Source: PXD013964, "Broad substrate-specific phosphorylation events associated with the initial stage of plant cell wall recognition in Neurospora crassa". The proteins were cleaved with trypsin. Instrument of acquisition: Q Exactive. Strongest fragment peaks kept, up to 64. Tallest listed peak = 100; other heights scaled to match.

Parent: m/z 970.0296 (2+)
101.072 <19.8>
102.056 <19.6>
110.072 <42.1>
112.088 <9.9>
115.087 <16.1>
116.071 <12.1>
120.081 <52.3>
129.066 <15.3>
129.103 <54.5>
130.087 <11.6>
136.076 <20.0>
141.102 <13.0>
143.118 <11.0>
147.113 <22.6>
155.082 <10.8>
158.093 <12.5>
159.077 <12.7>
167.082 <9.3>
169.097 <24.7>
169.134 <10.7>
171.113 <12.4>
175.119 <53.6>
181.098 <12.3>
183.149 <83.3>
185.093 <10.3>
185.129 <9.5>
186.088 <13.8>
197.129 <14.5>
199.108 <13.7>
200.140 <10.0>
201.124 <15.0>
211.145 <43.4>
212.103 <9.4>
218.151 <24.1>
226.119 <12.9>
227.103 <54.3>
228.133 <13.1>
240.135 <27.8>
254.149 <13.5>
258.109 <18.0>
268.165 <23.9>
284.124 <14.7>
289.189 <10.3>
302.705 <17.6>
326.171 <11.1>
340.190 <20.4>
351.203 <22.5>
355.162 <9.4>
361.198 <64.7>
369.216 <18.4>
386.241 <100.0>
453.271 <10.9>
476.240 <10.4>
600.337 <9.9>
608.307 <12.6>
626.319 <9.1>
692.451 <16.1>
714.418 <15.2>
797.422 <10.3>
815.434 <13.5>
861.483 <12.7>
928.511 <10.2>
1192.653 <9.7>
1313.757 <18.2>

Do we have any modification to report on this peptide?
The answer is no.

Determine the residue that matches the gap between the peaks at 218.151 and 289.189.
Here the gap is 71.038, a match for alanine (A) with its residue mass of 71.037.

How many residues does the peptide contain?
19 residues long.

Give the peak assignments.
147.11 (y1), 218.15 (y2), 289.19 (y3), 386.24 (y4), 714.42 (y7), 861.48 (y8), 1313.76 (y12), 129.07 (b2), 258.11 (b3), 355.16 (b4), 626.32 (b7), 129.10 (y1-H2O), 130.09 (y1-NH3), 200.14 (y2-H2O), 201.12 (y2-NH3), 369.22 (y4-NH3), 600.34 (y11-NH3^2+), 608.31 (b7-H2O), 101.07 (a2), 240.14 (int. PAA), 268.17 (int. PIG), 284.12 (int. GEP), 340.19 (int. EPI), 453.27 (int. PELL), 102.06 (Imm-E), 120.08 (Imm-F)

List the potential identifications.
AGEPIGTPELLFSQIPAAK
Chance of being right: 0.99

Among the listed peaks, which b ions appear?
b2, b3, b4 and b7.

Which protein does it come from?
methionine--tRNA ligase (NCU07451, Q7SF04), residues 578 to 596.